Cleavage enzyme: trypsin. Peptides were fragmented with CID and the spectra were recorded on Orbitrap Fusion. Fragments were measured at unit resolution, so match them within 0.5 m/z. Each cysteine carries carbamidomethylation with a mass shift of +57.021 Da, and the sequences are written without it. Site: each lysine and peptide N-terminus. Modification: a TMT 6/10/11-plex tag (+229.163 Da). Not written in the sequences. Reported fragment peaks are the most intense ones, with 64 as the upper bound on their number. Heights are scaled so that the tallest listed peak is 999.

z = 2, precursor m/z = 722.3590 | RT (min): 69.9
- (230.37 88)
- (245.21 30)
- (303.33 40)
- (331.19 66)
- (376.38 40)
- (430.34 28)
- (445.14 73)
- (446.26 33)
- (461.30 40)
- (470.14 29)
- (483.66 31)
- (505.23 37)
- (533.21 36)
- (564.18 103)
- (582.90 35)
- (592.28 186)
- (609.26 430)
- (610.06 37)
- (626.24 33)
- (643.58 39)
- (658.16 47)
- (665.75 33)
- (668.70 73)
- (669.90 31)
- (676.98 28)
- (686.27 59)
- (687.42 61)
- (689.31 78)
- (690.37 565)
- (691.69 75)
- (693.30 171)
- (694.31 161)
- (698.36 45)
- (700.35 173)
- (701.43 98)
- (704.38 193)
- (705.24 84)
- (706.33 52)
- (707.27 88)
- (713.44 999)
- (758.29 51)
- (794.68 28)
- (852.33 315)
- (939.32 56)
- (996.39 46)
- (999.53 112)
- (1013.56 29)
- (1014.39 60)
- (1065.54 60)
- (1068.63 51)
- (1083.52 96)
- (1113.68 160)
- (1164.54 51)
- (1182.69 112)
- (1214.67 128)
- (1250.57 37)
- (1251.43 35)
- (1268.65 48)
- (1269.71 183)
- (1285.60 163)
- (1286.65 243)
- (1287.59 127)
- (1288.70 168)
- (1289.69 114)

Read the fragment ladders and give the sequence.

The precursor sits at m/z 722.3590 with charge 2+, so the neutral mass is 1442.703 Da.

Series: y; read from: C-terminus; start: water plus a proton (19.018):
y 505.23: +486.21 = a gap that fits E + K(+229.16) (order open)
y 852.33: +347.10 = a stretch of undetermined residues
y 999.53: +147.20 = F
y 1113.68: +114.15 = N
From: last y ion; to: whole peptide (MH+); difference: 330.03 = T with the terminal +229.16

b ions read from the N-terminal end; the starting point is a proton (1.007):
b1 331.19: +330.18 = T with the terminal +229.16
b2 445.14: +113.95 = N
b 939.32: +494.18 = a gap that fits H + K(+229.16) (order open)
b 996.39: +57.07 = G
b 1083.52: +87.13 = S
b 1182.69: +99.17 = V
b 1269.71: +87.02 = S
Final b -> MH+ less water: 155.99 = R

That gives TNF<347.10>GSVSR; these steps do not settle the rest.

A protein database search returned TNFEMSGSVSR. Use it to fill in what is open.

- EMS: calculated 347.115, observed 347.10
The peptide's calculated mass is 1442.703 Da.

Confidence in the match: 99%
What each peak is: y5 at 505.23; y8 +EMS at 852.33; y9 +F at 999.53; y10 +N at 1113.68; b1 +T at 331.19; b2 +N at 445.14; b6 at 939.32; b7 +G at 996.39; b8 +S at 1083.52; b9 +V at 1182.69; b10 +S at 1269.71; y2-NH3 at 245.21; y4-H2O at 430.34; b4-NH3 at 704.38; b8-H2O at 1065.54; b9-H2O at 1164.54; a1 at 303.33; a3 at 564.18; a4 at 693.30; y6 or b3 at 592.28; precursor-H2O^2 at 713.44; b4-NH3 isotope at 705.24